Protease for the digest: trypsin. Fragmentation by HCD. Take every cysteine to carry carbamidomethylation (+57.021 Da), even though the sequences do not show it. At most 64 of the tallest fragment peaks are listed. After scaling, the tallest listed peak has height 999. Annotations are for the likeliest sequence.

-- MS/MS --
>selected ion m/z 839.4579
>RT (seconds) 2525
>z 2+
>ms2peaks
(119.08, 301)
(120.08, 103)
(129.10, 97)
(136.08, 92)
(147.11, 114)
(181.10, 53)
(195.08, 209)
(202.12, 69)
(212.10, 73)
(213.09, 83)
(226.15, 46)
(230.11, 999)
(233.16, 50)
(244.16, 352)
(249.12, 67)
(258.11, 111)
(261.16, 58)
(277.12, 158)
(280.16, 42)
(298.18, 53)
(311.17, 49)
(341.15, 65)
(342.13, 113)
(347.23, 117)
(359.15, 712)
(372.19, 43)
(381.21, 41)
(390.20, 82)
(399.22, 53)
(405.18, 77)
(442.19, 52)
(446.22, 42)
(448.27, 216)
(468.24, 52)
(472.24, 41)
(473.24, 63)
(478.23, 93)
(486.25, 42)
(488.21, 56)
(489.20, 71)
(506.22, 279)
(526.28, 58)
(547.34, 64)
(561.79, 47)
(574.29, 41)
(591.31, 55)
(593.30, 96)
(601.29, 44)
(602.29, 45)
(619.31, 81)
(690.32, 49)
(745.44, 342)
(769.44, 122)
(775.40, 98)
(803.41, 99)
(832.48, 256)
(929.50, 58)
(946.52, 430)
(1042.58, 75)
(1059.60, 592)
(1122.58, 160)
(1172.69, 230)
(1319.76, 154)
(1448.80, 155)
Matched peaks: 147.11 (y1) | 347.23 (y3) | 448.27 (y4) | 547.34 (y5) | 745.44 (y7) | 832.48 (y8) | 946.52 (y9) | 1059.60 (y10) | 1172.69 (y11) | 1319.76 (y12) | 1448.80 (y13) | 230.11 (b2) | 359.15 (b3) | 506.22 (b4) | 619.31 (b5) | 129.10 (y1-H2O) | 929.50 (y9-NH3) | 1042.58 (y10-NH3) | 212.10 (b2-H2O) | 213.09 (b2-NH3) | 341.15 (b3-H2O) | 342.13 (b3-NH3) | 488.21 (b4-H2O) | 489.20 (b4-NH3) | 601.29 (b5-H2O) | 202.12 (a2) | 478.23 (a4) | 591.31 (a5) | 233.16 (internal-FI-CO) | 249.12 (internal-EF-CO) | 258.11 (internal-QE) | 261.16 (internal-FI) | 277.12 (internal-EF) | 280.16 (internal-PTV-H2O) | 298.18 (internal-PTV) | 372.19 (internal-EFI-H2O) | 390.20 (internal-EFI) | 399.22 (internal-PTVT) | 405.18 (internal-QEF) | 486.25 (internal-PTVTS) | 120.08 (immonium F)
Top candidate: TQEFILNSPTVTSIK
Confidence: 0.99
Mods: none | Formula: C75H124N18O25 | Calculated mass: 1676.8985 Da | Intensity explained: 75% | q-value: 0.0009